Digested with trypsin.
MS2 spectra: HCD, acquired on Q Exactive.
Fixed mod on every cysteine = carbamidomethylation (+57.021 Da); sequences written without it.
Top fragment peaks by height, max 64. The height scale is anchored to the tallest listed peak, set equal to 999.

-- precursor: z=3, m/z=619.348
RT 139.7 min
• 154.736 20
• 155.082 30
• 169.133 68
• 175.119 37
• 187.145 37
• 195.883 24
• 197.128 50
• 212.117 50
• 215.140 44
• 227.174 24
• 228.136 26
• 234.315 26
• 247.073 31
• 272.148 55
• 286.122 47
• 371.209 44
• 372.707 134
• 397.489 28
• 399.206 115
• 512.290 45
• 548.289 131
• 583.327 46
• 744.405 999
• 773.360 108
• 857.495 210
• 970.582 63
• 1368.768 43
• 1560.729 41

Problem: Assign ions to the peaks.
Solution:
m/z 175.119: y(1) +R
m/z 548.289: y(4) +IME
m/z 744.405: y(6) +PV
m/z 372.707: y(6)++
m/z 857.495: y(7) +L
m/z 970.582: y(8) +L
m/z 1368.768: y(12)
m/z 215.140: b(2) +IT
m/z 773.360: b(8)
m/z 197.128: b(2)-H2O
m/z 399.206: b(4)-H2O
m/z 187.145: a(2)
m/z 155.082: int(PG)
m/z 227.174: int(IL)
m/z 286.122: int(PGM)
m/z 512.290: int(PGMIL)

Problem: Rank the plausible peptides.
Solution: ITMAAPGMILLPVIMER
Confidence: 99%

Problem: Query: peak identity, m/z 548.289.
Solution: m/z 548.289: y(4), the last 4 residues (IMER), charge 1+.